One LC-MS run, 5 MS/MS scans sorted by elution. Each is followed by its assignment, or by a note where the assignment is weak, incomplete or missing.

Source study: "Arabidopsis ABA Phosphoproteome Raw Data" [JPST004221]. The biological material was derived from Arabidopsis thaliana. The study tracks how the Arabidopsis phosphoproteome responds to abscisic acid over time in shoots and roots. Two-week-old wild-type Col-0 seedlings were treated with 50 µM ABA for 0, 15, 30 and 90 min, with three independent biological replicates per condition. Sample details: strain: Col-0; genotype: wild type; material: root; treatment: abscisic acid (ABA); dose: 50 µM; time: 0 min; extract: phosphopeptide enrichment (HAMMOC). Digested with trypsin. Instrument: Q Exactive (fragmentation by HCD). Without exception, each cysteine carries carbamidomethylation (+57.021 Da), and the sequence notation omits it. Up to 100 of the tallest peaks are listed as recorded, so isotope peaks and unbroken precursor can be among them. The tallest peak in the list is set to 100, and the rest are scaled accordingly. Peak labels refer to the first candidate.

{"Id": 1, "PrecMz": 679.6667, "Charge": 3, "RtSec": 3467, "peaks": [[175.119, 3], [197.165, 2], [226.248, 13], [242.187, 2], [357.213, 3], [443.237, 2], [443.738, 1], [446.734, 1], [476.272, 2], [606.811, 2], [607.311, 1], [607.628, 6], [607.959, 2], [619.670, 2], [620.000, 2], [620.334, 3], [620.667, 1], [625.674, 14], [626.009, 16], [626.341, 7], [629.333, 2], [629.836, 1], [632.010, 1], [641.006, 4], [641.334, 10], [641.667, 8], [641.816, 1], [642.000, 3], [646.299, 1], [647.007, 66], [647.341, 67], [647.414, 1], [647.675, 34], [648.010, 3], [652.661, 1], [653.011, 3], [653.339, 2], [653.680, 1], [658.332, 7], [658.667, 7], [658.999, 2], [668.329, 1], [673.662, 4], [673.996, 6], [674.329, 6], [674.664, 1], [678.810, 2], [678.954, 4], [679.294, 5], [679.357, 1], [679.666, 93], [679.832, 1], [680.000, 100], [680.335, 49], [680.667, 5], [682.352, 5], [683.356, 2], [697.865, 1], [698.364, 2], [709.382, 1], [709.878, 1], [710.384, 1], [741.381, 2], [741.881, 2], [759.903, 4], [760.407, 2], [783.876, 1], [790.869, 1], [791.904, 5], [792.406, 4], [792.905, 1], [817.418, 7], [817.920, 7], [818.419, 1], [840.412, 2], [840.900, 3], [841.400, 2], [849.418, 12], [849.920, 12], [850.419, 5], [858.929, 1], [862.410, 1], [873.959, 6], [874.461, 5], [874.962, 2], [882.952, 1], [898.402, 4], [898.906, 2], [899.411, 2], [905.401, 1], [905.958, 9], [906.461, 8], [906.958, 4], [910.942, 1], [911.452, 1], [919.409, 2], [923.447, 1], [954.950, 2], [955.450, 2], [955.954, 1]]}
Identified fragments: y_1 175.119, y_6 682.352, y_8++ 476.272, y_10++ 606.811, y_14++ 840.900, y_15++ 898.402, y_16++ 954.950, b_2 242.187, b_3 357.213, y_12-H3PO4++ 697.865, y_13-H3PO4++ 741.381, y_14-H3PO4++ 791.904, y_15-H3PO4++ 849.418, y_16-H3PO4++ 905.958, b_11-H3PO4++ 629.333, b_16-H3PO4++ 882.952, precursor-H3PO4+++ 647.007, precursor-CH4SO+++ 658.332, precursor-H2O+++ 673.662, precursor-NH3+++ 673.996, precursor+++ 679.666, y_10++ iso1 607.311, b_11-H3PO4++ iso1 629.836, precursor-H3PO4+++ iso1 647.341, precursor-H3PO4+++ iso2 647.675, precursor-H3PO4+++ iso3 648.010, precursor-CH4SO+++ iso1 658.667, precursor-CH4SO+++ iso2 658.999, precursor-NH3+++ iso1 674.329, precursor-NH3+++ iso2 674.664, precursor+++ iso1 680.000, precursor+++ iso2 680.335, precursor+++ iso3 680.667, y_6 iso1 683.356, y_13-H3PO4++ iso1 741.881, y_14-H3PO4++ iso1 792.406, y_14-H3PO4++ iso2 792.905, y_14++ iso1 841.400, y_15-H3PO4++ iso1 849.920, y_15-H3PO4++ iso2 850.419, y_15++ iso1 898.906, y_15++ iso2 899.411, y_16-H3PO4++ iso1 906.461, y_16-H3PO4++ iso2 906.958, y_16++ iso1 955.450, y_16++ iso2 955.954
Rank 1: KLDTSLS[Phospho]M[Oxidation]NLRPPPSER
Match probability: 0.98
Calculated mass: 2035.9762 Da
Intensity explained: 77%
Measured neutral mass: 2035.978 Da

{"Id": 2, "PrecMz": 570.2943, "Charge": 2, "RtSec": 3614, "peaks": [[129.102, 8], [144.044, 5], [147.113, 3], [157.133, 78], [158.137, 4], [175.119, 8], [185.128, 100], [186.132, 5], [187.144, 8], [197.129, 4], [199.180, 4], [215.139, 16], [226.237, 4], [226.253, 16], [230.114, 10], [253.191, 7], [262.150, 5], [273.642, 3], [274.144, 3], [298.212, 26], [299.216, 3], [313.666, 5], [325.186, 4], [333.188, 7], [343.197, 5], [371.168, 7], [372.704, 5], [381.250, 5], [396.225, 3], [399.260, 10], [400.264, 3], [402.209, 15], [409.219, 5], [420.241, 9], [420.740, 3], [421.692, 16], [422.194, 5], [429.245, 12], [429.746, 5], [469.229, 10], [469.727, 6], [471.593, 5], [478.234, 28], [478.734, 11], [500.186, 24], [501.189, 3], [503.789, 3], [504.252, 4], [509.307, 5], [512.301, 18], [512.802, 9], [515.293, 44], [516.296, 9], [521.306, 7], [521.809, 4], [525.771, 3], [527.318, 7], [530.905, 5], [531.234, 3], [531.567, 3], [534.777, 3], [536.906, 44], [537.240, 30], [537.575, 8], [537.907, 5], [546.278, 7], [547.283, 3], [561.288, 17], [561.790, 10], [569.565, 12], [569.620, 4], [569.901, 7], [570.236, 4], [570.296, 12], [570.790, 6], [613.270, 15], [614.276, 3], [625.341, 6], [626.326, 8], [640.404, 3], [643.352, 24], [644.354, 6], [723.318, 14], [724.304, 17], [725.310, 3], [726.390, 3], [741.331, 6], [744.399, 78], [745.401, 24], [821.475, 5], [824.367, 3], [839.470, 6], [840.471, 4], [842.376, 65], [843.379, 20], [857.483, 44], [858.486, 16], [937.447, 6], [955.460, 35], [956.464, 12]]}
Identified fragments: y_1 175.119, y_2 262.150, y_3 333.188, y_4 500.186, y_5 613.270, y_6 741.331, y_6++ 371.168, y_7 842.376, y_7++ 421.692, y_8 955.460, y_8++ 478.234, y_9++ 534.777, b_2 185.128, b_3 298.212, b_4 399.260, b_5 527.318, b_6 640.404, y_4-H3PO4 402.209, y_5-H3PO4 515.293, y_6-H3PO4 643.352, y_6-H2O 723.318, y_6-NH3 724.304, y_7-H3PO4 744.399, y_7-H2O 824.367, y_7-H3PO4++ 372.704, y_8-H3PO4 857.483, y_8-H2O 937.447, y_8-H3PO4++ 429.245, y_8-H2O++ 469.229, y_9-H2O++ 525.771, b_4-H2O 381.250, b_5-H2O 509.307, a_2 157.133, precursor-H3PO4++ 521.306, precursor-H2O++ 561.288, precursor++ 570.296, int(LT-CO) 187.144, int(LT-H2O) 197.129, int(LT) 215.139, int(TQ) 230.114, int(LTQ-H2O) 325.186, int(LTQ) 343.197, a_2 iso1 158.137, b_2 iso1 186.132, b_3 iso1 299.216, b_4 iso1 400.264, y_7++ iso1 422.194, y_8-H3PO4++ iso1 429.746, y_8-H2O++ iso1 469.727, y_8++ iso1 478.734, y_4 iso1 501.189, y_5-H3PO4 iso1 516.296, precursor-H3PO4++ iso1 521.809, precursor-H2O++ iso1 561.790, y_5 iso1 614.276, y_6-H3PO4 iso1 644.354, y_6-NH3 iso1 725.310, y_7-H3PO4 iso1 745.401, y_7 iso1 843.379, y_8-H3PO4 iso1 858.486, y_8 iso1 956.464
Rank 1: ALLTQIS[Phospho]ASR
Match probability: 0.98
Calculated mass: 1138.5747 Da
Intensity explained: 77%
Measured neutral mass: 1138.574 Da

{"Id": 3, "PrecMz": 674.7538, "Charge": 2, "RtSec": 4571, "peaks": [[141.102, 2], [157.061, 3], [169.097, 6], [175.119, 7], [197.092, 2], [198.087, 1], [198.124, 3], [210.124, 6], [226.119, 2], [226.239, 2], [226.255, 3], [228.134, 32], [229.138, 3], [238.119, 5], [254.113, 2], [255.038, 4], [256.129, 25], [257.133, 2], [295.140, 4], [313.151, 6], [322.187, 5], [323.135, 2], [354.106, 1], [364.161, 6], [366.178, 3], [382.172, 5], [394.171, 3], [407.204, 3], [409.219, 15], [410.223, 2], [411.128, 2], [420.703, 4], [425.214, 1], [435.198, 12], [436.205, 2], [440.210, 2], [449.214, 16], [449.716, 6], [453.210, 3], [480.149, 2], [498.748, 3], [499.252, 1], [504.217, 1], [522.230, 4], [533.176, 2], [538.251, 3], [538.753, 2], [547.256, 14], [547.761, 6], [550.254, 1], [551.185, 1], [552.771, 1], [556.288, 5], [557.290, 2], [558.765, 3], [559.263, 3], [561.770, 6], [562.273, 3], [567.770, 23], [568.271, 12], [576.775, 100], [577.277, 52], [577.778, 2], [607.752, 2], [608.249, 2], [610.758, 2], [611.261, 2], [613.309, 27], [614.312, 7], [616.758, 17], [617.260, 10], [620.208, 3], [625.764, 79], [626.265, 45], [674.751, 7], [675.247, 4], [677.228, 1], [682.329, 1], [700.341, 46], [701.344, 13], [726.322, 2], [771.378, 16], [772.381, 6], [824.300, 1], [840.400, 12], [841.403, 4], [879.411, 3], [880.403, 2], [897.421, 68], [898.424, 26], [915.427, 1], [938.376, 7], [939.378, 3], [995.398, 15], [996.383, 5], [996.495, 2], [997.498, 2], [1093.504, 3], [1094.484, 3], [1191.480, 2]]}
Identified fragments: y_1 175.119, y_2 322.187, y_3 409.219, y_4 556.288, y_5 613.309, y_6 700.341, y_7 771.378, y_8 938.376, y_9 995.398, b_2 255.038, b_3 354.106, b_4 411.128, y_6-H2O 682.329, y_8-H3PO4 840.400, y_8-H3PO4++ 420.703, y_9-H3PO4 897.421, y_9-H3PO4++ 449.214, y_10-H3PO4 996.495, y_10-H3PO4++ 498.748, b_2-H3PO4 157.061, b_3-H3PO4 256.129, b_4-H3PO4 313.151, b_5-H3PO4 480.149, b_6-H3PO4 551.185, precursor-H3PO4++ 625.764, precursor++ 674.751, b_3-H3PO4 iso1 257.133, y_3 iso1 410.223, y_9-H3PO4++ iso1 449.716, y_10-H3PO4++ iso1 499.252, y_4 iso1 557.290, y_5 iso1 614.312, precursor-H3PO4++ iso1 626.265, precursor++ iso1 675.247, y_6 iso1 701.344, y_7 iso1 772.381, y_8-H3PO4 iso1 841.403, y_9-H3PO4 iso1 898.424, y_8 iso1 939.378, y_10-H3PO4 iso1 997.498
Rank 1: SS[Phospho]VGS[Phospho]ASGFSFR
Match probability: 0.55
Other contenders: S[Phospho]SVGS[Phospho]ASGFSFR (prob. 0.40)
Measured neutral mass: 1347.493 Da

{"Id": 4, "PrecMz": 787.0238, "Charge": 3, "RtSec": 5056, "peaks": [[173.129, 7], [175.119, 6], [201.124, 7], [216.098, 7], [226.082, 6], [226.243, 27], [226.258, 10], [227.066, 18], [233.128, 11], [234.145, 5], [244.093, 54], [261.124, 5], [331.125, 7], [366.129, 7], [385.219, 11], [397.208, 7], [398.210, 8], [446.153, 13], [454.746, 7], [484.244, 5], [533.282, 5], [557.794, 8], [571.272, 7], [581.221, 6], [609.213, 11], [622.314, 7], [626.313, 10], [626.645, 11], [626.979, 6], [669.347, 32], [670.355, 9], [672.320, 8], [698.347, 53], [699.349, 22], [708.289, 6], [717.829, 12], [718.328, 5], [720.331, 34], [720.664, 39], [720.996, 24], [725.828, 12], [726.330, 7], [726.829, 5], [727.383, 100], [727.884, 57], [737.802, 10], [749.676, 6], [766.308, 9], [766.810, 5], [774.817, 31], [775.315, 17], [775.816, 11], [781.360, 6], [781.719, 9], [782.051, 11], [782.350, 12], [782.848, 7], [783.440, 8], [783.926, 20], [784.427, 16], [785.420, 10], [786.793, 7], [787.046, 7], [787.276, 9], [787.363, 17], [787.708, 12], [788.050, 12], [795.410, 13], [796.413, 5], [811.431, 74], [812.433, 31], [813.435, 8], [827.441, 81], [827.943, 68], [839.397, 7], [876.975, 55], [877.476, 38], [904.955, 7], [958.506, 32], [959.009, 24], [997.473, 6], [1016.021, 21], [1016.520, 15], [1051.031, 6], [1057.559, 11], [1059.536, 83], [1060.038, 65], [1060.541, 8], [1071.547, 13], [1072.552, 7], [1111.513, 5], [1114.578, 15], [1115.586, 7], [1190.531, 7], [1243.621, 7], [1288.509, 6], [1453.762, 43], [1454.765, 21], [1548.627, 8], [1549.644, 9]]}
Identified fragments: y_2 234.145, y_3 397.208, y_4 484.244, y_5 571.272, y_6 672.320, y_11 1288.509, y_13 1548.627, y_13++ 774.817, b_3 385.219, b_6 698.347, b_7 811.431, b_8++ 454.746, b_9 1071.547, y_11-H3PO4 1190.531, y_13-H3PO4++ 725.828, y_13-NH3++ 766.308, b_4-NH3++ 233.128, a_6 670.355, a_7 783.440, b_6 iso1 699.349, y_13-H3PO4++ iso1 726.330, y_13-H3PO4++ iso2 726.829, y_13-NH3++ iso1 766.810, y_13++ iso1 775.315, y_13++ iso2 775.816, b_7 iso1 812.433, b_7 iso2 813.435, b_9 iso1 1072.552
Rank 1: RLDPSEIPYSTNS[Phospho]FTSSYSK
Match probability: 0.95
Calculated mass: 2358.0417 Da
Intensity explained: 23%
Measured neutral mass: 2358.050 Da
Apparently also in the isolation window: DQSDYVSIPIEGPYKPPHYR (3+, m/z 787.72): y_1 175.119, b_2 244.093, b_3 331.125, b_4 446.153, b_5 609.213, y_5 669.347, y_8 1057.559, y_9 1114.578, y_10 1243.621, y_12 1453.762

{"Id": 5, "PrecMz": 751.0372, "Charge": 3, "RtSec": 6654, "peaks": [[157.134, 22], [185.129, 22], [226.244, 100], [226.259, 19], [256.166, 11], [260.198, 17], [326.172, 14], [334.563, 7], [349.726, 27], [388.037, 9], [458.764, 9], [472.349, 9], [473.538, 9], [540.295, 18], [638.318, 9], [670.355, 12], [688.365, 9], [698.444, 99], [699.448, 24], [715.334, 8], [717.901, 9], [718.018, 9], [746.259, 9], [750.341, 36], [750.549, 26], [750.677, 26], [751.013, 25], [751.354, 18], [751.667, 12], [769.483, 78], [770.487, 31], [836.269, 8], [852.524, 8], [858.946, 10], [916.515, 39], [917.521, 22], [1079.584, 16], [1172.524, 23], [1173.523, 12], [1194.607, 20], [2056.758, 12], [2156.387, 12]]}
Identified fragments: y_2 260.198, y_4 472.349, y_6 698.444, y_6++ 349.726, y_7 769.483, y_8 916.515, y_8++ 458.764, y_9 1079.584, y_9++ 540.295, y_10 1194.607, b_2 185.129, b_3 256.166, b_11 1172.524, y_8-CH4SO 852.524, b_7-H3PO4 688.365, a_2 157.134, int(PEV) 326.172, y_6 iso1 699.448, y_7 iso1 770.487, y_8 iso1 917.521, b_11 iso1 1173.523
Rank 1: ALAYS[Phospho]TVGTLDYM[Oxidation]APEVLLK
Match probability: 0.60
Other contenders: ALAYST[Phospho]VGTLDYM[Oxidation]APEVLLK (prob. 0.25); ALAYSTVGT[Phospho]LDYM[Oxidation]APEVLLK (prob. 0.10)
Measured neutral mass: 2250.090 Da